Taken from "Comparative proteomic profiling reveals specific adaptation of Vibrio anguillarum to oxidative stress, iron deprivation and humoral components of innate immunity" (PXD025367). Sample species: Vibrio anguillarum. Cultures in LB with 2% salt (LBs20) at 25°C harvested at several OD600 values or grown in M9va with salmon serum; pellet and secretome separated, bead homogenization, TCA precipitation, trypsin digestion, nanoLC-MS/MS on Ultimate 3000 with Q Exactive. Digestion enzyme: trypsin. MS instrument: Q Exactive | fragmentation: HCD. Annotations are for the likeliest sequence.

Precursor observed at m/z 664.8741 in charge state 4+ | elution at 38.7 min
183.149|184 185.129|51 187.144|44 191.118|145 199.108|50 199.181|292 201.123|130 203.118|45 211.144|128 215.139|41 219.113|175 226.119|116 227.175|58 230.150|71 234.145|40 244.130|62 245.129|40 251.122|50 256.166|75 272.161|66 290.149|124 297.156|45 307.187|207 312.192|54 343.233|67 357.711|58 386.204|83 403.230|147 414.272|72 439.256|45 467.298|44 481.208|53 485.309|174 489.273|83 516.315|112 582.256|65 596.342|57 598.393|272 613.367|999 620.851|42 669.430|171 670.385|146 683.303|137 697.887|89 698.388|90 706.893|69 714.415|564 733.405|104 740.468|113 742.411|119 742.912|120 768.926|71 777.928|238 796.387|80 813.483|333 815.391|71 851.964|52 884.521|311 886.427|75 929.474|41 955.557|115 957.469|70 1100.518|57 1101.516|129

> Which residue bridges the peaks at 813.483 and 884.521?
The interval measures 71.038 and matches alanine (A), residue mass 71.037.

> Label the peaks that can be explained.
[(183.149, "internal-PI-CO"), (185.129, "internal-IA"), (187.144, "internal-TI-CO"), (191.118, "internal-AF-CO"), (199.108, "internal-TP"), (199.181, "internal-IL-CO"), (201.123, "internal-VT"), (211.144, "internal-PI"), (215.139, "internal-TI"), (219.113, "internal-AF"), (227.175, "internal-IL"), (230.150, "b2"), (244.130, "internal-DK"), (256.166, "internal-IAA"), (272.161, "internal-AVT"), (290.149, "y2"), (307.187, "y5 2+"), (312.192, "internal-TPI"), (343.233, "b3"), (357.711, "y6 2+"), (386.204, "y3-NH3"), (403.230, "y3"), (414.272, "b4"), (439.256, "internal-PILD"), (467.298, "b5-H2O"), (485.309, "b5"), (516.315, "y4"), (596.342, "y5-NH3"), (598.393, "b6"), (613.367, "y5"), (620.851, "b13 2+"), (669.430, "b7"), (697.887, "b15-H2O 2+"), (698.388, "b15-H2O 2+ iso1"), (706.893, "b15 2+"), (714.415, "y6"), (733.405, "b16-H2O 2+"), (740.468, "b8"), (742.411, "b16 2+"), (742.912, "b16 2+ iso1"), (768.926, "b17-H2O 2+"), (777.928, "b17 2+"), (813.483, "y7"), (884.521, "y8"), (955.557, "y9")]

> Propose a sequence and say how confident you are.
  KTIAAIAAGDKEAATAAFAAVTPILDR, 0.99

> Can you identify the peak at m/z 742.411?
The m/z 742.411 peak is b16 2+, meaning the first 16 residues (KTIAAIAAGDKEAATA), charge 2+.

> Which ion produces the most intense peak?
What appears at m/z 613.367 is y5, namely the last 5 residues (PILDR), charge 1+.